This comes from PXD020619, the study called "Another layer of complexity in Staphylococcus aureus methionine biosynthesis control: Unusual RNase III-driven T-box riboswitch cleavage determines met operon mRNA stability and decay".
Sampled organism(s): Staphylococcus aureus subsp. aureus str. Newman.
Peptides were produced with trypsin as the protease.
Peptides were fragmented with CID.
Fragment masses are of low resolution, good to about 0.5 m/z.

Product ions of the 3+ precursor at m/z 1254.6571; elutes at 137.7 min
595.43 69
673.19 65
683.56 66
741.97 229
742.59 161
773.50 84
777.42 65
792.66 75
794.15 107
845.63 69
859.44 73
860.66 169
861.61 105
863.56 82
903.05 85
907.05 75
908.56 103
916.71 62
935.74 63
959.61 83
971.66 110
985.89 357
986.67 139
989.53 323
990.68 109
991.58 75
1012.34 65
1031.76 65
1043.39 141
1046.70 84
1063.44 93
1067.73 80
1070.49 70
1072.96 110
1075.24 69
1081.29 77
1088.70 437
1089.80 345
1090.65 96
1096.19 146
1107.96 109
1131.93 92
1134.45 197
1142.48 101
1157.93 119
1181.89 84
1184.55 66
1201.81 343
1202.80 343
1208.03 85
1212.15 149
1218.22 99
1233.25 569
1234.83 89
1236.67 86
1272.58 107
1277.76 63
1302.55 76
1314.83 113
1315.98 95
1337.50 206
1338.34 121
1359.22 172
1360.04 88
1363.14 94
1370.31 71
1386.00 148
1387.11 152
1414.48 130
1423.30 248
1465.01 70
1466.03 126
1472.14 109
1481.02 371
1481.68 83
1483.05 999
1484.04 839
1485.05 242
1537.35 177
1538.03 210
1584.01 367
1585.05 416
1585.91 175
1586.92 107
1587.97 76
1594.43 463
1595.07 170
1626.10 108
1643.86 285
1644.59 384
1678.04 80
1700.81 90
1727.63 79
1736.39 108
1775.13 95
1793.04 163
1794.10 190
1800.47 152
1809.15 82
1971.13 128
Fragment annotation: 741.97 y14++ | 773.50 y7 | 792.66 y15++ | 860.66 y8 | 861.61 y8 isotope | 985.89 y19++ | 989.53 y9 | 990.68 y9 isotope | 1031.76 b18-H2O++ | 1043.39 y20++ | 1046.70 b9 | 1081.29 b19-H2O++ | 1088.70 y10 | 1089.80 y10 isotope | 1096.19 y30+++ | 1107.96 y21++ | 1201.81 y11 | 1302.55 y24++ | 1314.83 y12 | 1315.98 y12 isotope | 1386.00 y13 | 1465.01 y14-H2O | 1483.05 y14 | 1484.04 y14 isotope | 1584.01 y15 | 1585.05 y29-H2O++ | 1678.04 b14 or b31-H2O++ | 1793.04 b15 | 1794.10 b15 isotope
Potential peptides:
  EYAIVNLDQLNKFEDGTEVTPALLVESGVVKNEK [good, 90%]
Modifications: none
Precursor error: +2.2 ppm
Matched intensity: 42%
Bonds covered: 15 of 33
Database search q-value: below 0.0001
Protein: Large ribosomal subunit protein uL15 (rplO, A6QJ73)
Protein's organism: Staphylococcus aureus
Neutral mass: 3760.949 Da